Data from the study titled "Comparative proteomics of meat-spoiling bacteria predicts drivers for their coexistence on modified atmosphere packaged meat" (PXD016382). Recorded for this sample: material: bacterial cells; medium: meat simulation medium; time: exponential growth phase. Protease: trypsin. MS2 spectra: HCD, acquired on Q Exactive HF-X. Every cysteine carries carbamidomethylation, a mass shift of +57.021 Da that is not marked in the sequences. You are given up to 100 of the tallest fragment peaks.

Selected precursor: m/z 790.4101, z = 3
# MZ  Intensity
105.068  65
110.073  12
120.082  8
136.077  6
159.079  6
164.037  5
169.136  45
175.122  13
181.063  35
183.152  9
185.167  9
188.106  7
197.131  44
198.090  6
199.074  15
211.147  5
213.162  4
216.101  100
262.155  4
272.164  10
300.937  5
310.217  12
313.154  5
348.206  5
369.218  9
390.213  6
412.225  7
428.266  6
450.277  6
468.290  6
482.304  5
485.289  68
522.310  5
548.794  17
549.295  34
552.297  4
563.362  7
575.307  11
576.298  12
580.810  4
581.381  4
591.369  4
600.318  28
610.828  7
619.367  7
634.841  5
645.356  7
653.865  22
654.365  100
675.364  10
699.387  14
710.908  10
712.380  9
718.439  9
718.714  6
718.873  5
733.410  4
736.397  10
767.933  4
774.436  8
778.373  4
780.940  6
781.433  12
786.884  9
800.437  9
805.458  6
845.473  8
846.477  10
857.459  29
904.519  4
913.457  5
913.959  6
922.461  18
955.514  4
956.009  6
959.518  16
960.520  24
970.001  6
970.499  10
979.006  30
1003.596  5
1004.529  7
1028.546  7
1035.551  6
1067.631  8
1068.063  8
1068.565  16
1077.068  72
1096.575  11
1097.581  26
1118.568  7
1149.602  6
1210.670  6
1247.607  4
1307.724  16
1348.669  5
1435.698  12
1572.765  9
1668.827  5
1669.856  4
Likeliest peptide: SQPVIGTIHSTENFGTVDGPGVR as its M+1 isotope (90%)
Modified residues: none | Calculated mass: 2367.1819 Da | Intensity explained: 43% | Bonds covered: 17 of 22 | Observed mass: 2368.208 Da (M+1 peak) | Residues the ladder does not order: S1-Q2, G6-I8, P20-V22
Assignments: 175.122 y1, 428.266 y4, 485.289 y5, 600.318 y6, 699.387 y7, 800.437 y8, 857.459 y9, 1004.529 y10, 1118.568 y11, 1247.607 y12, 1348.669 y13, 1435.698 y14, 1572.765 y15, 786.884 y15++, 922.461 y18++, 979.006 y19++, 1028.546 y20++, 1077.068 y21++, 216.101 b2, 313.154 b3, 412.225 b4, 778.373 y15-NH3++, 1668.827 y16-NH3, 913.457 y18-H2O++, 970.001 y19-H2O++, 970.499 y19-NH3++, 1068.063 y21-H2O++, 198.090 b2-H2O, 199.074 b2-NH3, 188.106 a2, 310.217 int. PVI, 468.290 int. PVIGT, 110.073 H immonium, 120.082 F immonium, 913.959 y18-H2O++ isotope, 1068.565 y21-H2O++ isotope
Probable second peptide in the scan: TGLPIHNAVVWQSR/2 at m/z 789.44, with 159.079 b2, 262.155 y2, 272.164 b3, 369.218 b4, 390.213 y3, 482.304 b5, 576.298 y4, 619.367 b6, 675.364 y5, 733.410 b7, 774.436 y6, 845.473 y7, 959.518 y8, 1096.575 y9